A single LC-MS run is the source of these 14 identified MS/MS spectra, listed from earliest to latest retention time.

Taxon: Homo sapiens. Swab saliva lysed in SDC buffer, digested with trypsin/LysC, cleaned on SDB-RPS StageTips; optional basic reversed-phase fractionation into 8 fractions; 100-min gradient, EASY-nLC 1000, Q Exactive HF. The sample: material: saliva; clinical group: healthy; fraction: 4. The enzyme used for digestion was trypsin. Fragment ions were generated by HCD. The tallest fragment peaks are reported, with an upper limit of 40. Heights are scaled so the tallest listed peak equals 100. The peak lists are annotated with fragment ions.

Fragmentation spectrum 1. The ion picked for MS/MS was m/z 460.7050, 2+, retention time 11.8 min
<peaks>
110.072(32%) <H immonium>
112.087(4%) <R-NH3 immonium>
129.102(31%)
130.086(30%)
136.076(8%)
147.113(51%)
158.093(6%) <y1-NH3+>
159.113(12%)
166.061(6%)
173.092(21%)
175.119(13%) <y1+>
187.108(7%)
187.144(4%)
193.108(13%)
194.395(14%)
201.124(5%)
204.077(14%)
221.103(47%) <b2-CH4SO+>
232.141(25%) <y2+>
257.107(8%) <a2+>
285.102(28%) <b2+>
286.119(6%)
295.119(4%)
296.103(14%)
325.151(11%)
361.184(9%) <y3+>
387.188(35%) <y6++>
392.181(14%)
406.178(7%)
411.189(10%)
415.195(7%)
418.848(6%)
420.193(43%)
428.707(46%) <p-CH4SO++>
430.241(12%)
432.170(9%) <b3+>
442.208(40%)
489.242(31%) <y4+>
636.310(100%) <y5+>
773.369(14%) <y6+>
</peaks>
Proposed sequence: M(ox)HFQEGR
How sure: 0.99
Could also be: none
Molecular formula: C38H57N13O12S
Organism: Homo sapiens

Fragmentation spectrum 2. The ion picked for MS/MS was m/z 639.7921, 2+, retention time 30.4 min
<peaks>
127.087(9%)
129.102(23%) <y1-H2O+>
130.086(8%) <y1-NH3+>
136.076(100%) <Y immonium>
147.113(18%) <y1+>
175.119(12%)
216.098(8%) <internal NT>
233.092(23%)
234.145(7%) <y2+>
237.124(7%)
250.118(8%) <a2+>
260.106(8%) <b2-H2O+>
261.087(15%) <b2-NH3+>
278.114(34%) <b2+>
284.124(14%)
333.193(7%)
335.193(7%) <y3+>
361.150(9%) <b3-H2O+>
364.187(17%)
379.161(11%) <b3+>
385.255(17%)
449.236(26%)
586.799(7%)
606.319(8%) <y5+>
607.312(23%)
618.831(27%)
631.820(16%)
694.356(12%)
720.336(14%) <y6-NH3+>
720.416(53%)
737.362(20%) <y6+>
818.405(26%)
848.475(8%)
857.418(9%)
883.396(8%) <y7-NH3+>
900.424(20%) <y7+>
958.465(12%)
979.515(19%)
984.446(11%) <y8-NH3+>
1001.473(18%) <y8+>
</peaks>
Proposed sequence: YNTYMRN(deam)TSK
How sure: 0.99
Could also be: none
Molecular formula: C54H83N15O19S
Organism: Homo sapiens

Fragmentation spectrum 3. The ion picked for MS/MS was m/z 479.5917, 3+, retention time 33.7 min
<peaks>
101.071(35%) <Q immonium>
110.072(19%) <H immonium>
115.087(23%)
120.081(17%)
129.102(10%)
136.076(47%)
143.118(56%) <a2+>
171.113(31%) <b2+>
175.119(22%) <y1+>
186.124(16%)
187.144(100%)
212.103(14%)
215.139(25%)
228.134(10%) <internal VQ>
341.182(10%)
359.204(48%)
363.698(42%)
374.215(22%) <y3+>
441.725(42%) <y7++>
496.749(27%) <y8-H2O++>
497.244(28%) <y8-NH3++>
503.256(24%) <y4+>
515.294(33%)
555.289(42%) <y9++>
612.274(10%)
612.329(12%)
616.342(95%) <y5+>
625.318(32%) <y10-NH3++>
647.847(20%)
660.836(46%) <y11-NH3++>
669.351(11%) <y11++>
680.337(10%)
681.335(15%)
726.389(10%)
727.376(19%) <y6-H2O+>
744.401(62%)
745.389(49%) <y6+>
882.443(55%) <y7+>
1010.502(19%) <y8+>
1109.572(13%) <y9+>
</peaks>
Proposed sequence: VAR(cit)VQHELEAQR
How sure: 0.95
Could also be: none
Molecular formula: C60H101N21O20
Organism: Homo sapiens

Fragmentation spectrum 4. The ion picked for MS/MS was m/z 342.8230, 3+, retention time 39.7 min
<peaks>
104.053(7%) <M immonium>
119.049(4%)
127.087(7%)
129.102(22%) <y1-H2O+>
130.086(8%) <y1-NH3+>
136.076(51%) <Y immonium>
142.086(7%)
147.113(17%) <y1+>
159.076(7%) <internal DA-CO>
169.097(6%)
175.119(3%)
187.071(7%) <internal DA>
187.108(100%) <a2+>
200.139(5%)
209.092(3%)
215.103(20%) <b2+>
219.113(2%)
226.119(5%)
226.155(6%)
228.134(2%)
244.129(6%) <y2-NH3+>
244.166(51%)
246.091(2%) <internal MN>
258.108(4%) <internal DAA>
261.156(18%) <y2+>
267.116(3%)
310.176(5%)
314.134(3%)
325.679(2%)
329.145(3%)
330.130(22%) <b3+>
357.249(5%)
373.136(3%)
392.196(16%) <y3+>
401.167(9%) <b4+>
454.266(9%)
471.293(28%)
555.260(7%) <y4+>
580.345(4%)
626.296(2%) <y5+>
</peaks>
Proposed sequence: DVDAAYMNK
How sure: 0.99
Could also be: none
Molecular formula: C43H67N11O16S

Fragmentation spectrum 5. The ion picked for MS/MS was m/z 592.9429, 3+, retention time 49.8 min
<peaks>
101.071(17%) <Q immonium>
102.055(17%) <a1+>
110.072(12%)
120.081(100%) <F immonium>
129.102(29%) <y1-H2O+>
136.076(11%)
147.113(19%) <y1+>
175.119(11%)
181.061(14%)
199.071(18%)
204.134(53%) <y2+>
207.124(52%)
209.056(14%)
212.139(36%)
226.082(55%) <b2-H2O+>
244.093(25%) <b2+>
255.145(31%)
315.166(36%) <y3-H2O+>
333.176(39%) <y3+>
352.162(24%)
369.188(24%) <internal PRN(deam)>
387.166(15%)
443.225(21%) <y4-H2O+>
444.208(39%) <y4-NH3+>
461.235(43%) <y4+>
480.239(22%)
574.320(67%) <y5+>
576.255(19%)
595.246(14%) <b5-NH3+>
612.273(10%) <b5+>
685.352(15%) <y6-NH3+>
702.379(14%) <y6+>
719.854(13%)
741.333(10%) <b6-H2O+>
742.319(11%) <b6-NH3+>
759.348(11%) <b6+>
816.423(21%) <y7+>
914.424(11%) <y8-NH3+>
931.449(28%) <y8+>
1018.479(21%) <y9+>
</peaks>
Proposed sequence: ENPRN(deam)FSDNQLQEGK
How sure: 0.85
Could also be: EN(deam)PRNFSDNQLQEGK (0.10)
Molecular formula: C73H113N23O29
Organism: Homo sapiens

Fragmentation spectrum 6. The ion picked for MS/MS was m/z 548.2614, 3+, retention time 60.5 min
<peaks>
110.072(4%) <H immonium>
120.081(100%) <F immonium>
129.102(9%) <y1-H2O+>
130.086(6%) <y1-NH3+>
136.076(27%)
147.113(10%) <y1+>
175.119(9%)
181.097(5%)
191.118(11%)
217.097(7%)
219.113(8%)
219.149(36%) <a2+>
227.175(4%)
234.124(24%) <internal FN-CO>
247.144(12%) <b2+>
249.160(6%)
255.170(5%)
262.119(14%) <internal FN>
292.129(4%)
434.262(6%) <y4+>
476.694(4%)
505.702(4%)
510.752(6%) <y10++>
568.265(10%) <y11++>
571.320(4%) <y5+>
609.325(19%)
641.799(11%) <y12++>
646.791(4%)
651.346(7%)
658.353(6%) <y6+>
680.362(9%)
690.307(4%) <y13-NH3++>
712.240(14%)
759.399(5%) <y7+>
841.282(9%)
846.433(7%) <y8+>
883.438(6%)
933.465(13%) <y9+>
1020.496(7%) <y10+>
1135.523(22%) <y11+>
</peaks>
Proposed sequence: VFNFN(deam)SSSTSHSSLK
How sure: 0.99
Could also be: none
Molecular formula: C71H107N19O26
Organism: Homo sapiens

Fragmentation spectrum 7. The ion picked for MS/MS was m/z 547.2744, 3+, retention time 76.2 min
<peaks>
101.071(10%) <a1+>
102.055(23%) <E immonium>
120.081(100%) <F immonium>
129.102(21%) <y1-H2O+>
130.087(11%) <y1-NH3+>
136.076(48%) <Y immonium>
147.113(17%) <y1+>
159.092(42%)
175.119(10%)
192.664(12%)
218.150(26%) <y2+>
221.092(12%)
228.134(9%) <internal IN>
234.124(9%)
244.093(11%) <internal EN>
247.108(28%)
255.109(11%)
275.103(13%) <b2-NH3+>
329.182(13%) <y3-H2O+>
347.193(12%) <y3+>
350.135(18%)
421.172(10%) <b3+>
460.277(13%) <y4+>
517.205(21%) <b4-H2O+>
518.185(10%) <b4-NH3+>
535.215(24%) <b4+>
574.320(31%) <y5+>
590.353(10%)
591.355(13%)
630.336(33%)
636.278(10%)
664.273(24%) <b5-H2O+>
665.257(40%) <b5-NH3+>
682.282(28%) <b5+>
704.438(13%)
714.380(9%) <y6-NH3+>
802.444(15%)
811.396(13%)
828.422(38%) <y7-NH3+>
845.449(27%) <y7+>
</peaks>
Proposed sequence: QYENFINR(cit)NLEAK
How sure: 0.95
Could also be: none
Molecular formula: C72H110N20O24
Organism: Homo sapiens

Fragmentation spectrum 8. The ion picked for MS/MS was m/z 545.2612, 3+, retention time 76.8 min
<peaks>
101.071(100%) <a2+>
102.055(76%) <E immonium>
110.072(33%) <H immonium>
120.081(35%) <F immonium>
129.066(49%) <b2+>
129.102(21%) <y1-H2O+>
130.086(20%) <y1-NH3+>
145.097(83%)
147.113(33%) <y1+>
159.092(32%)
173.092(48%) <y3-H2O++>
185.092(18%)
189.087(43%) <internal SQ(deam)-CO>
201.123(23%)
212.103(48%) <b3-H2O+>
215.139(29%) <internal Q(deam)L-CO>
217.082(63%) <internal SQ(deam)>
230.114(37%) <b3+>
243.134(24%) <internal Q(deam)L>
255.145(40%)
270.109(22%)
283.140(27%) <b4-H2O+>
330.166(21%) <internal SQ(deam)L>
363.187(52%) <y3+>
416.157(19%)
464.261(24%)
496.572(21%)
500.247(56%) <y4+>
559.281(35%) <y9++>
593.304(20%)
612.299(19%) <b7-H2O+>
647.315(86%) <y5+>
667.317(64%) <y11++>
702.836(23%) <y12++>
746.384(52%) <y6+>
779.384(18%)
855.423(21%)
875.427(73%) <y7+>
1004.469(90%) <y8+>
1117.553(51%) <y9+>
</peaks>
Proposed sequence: GATASQ(deam)LEEVFHSEK
How sure: 0.99
Could also be: none
Molecular formula: C70H108N18O27
Organism: Homo sapiens

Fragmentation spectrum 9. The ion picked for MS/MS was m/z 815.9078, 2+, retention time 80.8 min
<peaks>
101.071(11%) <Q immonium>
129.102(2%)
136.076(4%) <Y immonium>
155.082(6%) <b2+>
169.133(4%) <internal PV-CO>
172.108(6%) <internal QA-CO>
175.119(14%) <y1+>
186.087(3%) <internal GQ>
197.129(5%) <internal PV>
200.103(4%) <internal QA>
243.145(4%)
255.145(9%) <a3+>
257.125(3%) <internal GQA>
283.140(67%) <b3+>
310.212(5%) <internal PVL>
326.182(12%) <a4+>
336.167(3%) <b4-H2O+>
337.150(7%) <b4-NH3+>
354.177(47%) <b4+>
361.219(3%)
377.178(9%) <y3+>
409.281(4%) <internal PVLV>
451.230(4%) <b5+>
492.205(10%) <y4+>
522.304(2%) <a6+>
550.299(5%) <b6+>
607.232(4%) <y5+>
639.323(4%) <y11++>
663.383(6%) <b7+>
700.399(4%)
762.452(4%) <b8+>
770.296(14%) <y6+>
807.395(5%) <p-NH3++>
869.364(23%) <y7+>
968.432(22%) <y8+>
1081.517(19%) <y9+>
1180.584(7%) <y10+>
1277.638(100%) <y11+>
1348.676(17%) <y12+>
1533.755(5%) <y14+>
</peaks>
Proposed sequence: PGQAPVLVVYDDSDR
How sure: 0.99
Could also be: none
Molecular formula: C71H111N19O25
Organism: Homo sapiens

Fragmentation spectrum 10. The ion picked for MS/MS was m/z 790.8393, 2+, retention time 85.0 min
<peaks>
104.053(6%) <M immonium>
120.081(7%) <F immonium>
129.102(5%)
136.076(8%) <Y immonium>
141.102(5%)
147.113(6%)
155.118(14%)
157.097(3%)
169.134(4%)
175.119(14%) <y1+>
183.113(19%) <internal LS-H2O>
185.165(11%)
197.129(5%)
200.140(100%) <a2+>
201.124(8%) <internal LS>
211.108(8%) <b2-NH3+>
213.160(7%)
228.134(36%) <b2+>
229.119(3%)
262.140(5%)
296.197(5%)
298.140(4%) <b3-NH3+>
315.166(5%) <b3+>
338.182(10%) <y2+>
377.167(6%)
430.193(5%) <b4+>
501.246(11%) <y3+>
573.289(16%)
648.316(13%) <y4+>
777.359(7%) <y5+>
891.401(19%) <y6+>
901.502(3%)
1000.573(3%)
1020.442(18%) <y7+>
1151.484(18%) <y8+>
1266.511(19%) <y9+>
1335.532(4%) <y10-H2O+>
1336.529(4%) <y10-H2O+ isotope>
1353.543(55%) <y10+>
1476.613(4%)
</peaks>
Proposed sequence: NLSDMENEFYYR
How sure: 0.99
Could also be: none
Molecular formula: C69H97N17O24S
Organism: Homo sapiens

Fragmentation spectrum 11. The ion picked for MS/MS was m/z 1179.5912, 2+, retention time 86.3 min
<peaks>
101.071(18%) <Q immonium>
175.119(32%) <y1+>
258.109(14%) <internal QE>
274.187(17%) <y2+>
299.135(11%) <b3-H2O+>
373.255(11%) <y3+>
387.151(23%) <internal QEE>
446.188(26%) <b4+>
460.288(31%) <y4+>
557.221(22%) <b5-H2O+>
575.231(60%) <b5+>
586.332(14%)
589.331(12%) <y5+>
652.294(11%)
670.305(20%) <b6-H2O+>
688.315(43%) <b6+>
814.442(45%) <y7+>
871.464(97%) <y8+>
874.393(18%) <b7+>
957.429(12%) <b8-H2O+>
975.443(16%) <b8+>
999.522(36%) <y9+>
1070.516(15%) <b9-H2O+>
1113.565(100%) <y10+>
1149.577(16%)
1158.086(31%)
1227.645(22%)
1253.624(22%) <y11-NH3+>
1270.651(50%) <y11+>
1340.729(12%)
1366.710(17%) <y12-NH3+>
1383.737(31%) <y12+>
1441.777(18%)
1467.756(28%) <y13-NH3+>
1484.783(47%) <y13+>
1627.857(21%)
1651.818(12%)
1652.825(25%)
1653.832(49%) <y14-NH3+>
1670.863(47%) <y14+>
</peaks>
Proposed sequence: STQEEIWTLR(cit)NQGPQESVVR
How sure: 0.99
Could also be: none
Molecular formula: C100H160N30O36
Organism: Homo sapiens

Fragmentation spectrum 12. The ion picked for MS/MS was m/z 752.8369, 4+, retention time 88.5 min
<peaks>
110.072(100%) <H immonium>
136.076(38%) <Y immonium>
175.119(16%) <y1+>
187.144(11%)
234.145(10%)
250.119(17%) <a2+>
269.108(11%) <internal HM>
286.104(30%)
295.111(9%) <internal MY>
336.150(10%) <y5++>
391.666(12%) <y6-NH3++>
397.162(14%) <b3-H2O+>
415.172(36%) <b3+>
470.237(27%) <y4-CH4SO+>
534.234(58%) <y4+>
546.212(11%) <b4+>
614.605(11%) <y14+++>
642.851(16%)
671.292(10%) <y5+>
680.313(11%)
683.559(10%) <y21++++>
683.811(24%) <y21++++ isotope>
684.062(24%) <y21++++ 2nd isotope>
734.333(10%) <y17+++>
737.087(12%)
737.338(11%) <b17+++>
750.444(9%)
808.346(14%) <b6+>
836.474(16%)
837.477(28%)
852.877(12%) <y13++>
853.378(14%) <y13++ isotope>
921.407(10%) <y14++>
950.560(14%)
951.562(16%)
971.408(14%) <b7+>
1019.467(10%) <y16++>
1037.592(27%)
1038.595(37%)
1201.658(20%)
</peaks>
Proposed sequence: NYHMYVYPVHWQFSELDQHPM(ox)DR
How sure: 0.90
Could also be: none
Molecular formula: C137H186N36O38S2
Organism: Homo sapiens

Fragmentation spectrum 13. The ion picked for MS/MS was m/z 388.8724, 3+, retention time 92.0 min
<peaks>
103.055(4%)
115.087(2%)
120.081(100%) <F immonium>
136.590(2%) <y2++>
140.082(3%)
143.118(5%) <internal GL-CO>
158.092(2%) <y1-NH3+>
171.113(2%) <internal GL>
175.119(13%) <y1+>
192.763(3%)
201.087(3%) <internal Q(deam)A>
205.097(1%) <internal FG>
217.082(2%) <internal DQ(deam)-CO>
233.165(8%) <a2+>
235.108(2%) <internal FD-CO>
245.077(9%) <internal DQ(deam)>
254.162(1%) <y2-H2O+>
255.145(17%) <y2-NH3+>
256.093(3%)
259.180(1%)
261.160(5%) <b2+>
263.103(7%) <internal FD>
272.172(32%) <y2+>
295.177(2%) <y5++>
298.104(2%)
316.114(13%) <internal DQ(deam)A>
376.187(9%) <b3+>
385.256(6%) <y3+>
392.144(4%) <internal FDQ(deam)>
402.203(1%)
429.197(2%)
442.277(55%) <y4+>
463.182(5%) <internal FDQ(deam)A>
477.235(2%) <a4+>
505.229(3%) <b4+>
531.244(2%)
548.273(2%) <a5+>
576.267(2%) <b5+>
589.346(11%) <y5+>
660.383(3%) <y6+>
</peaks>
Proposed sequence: LFDQ(deam)AFGLPR
How sure: 0.99
Could also be: none
Molecular formula: C55H81N13O15
Organism: Homo sapiens

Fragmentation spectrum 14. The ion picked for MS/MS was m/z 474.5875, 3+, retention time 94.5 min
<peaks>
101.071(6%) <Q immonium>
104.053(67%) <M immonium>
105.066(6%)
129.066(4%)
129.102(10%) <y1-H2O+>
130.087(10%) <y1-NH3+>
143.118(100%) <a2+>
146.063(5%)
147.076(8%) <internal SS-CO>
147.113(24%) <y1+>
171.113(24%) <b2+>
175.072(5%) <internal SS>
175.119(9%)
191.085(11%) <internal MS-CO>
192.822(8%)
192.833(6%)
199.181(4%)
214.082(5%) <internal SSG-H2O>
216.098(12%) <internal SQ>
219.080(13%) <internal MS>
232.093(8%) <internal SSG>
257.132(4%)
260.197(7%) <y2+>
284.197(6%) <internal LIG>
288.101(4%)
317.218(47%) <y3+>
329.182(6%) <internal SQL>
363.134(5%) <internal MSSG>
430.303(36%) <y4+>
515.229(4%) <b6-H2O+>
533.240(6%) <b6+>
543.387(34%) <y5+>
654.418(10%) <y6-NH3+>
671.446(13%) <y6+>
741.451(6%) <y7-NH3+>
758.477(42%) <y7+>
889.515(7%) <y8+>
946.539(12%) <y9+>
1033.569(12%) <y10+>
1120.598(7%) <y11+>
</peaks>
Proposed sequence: GLMSSGMSQLIGLK
How sure: 0.99
Could also be: none
Molecular formula: C60H108N16O19S2
Organism: Homo sapiens